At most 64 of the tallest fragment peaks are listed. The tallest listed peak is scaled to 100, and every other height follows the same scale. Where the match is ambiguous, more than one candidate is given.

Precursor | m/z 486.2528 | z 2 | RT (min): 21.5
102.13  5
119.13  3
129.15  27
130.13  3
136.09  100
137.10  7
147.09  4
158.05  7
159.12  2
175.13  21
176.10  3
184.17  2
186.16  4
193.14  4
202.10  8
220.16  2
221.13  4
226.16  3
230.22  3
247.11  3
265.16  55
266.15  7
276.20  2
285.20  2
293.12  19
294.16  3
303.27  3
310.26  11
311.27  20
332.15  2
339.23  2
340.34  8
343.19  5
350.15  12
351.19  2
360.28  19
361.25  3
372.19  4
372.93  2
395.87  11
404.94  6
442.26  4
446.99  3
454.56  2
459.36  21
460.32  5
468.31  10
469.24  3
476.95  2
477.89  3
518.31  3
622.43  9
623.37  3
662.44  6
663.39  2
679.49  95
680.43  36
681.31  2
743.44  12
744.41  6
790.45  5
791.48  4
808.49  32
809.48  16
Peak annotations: 175.13 -> y_1, 230.22 -> y_4^2, 265.16 -> a_2, 285.20 -> y_2-H2O, 293.12 -> b_2, 303.27 -> y_2, 332.15 -> b_3-H2O, 340.34 -> y_6^2, 350.15 -> b_3, 351.19 -> b_3 13C, 360.28 -> y_3, 361.25 -> y_3 13C, 395.87 -> y_7-H2O^2, 459.36 -> y_4, 460.32 -> y_4 13C, 622.43 -> y_5, 623.37 -> y_5 13C, 662.44 -> y_6-NH3, 663.39 -> y_6-NH3 13C, 679.49 -> y_6, 680.43 -> y_6 13C, 790.45 -> y_7-H2O, 808.49 -> y_7, 809.48 -> y_7 13C
Rank 1: YEGYVGKR, 0.99
PTMs: none; Chemical formula: C44H66N12O13; Calculated monoisotopic mass: 970.4872 Da; Precursor mass error: +3.9 ppm; Bond coverage: 7 of 7; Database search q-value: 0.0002; Protein match: Uncharacterized protein (Tb10.26.0630, Q389K6); Residues: 260-267; Organism: Trypanosoma brucei; Neutral mass: 970.491 Da; Order taken from the database: none

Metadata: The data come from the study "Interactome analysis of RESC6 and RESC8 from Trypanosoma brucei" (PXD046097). Sample organism: Trypanosoma brucei. Conditions of this sample: strain: procyclic form 29-13; material: mitochondrial extract; extract: streptavidin pulldown of biotinylated proteins; genotype: RESC6-TurboID, RESC14 RNAi. enzyme=trypsin. Fragmentation by HCD; spectra measured on Orbitrap Fusion Lumos. The fragment scans are low resolution (about ±0.5 m/z).